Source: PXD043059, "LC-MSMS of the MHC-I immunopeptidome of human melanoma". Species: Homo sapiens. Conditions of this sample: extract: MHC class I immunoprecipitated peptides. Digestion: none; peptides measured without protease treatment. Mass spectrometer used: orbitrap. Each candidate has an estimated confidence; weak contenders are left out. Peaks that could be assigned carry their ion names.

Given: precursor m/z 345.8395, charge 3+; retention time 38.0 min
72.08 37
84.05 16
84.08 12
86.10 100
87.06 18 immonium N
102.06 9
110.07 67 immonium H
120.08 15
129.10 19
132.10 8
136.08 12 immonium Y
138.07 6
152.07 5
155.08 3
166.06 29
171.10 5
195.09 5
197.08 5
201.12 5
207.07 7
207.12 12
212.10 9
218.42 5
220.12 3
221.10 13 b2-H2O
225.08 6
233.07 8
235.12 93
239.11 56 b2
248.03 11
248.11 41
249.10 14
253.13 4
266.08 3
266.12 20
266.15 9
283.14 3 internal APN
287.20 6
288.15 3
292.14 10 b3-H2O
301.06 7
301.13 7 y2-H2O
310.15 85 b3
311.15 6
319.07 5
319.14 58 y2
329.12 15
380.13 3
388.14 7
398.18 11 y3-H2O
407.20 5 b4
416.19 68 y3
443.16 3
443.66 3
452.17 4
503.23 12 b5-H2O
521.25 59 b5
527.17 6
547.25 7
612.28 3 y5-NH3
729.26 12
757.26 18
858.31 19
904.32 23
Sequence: HTAPNVPHY
Estimated confidence: high, 99%
Alternatives: none
Elemental formula: C47H66N14O13
Mass error: +3.2 ppm
Share of listed intensity explained: 42%
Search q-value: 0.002
Taxon: Homo sapiens
Order taken from the database: H1-T2, H8-Y9